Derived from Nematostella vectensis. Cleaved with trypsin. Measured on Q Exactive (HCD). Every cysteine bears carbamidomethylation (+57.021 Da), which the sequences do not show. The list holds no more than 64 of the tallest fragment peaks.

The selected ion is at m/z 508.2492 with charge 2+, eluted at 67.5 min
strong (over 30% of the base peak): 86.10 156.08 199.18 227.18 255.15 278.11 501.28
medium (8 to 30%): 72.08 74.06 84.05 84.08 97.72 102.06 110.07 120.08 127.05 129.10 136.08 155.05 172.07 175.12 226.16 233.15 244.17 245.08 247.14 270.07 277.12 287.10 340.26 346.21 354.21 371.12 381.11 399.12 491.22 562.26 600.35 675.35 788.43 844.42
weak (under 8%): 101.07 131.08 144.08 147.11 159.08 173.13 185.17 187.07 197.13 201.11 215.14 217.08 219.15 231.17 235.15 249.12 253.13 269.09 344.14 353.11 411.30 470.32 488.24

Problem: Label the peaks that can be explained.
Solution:
ion	m/z
y1+	156.08
y2+	255.15
y3+	354.21
y4+	501.28
y5+	600.35
y7+	844.42
b2+	172.07
b3+	287.10
b2-NH3+	155.05
b3-H2O+	269.09
b3-NH3+	270.07
b4-NH3+	399.12
a2+	144.08
int(DEV)	344.14
int(VFV)	346.21
Imm-V	72.08
Imm-E-H2O	84.05
Imm-E	102.06
Imm-H	110.07
Imm-F	120.08

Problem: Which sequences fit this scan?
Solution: GNDEVFVVH (confidence 99%)

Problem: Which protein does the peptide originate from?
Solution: UspA domain-containing protein (NEMVEDRAFT_v1g240837, A7RUT2), residues 36 to 44.

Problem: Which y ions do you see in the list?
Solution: y1, y2, y3, y4, y5 and y7.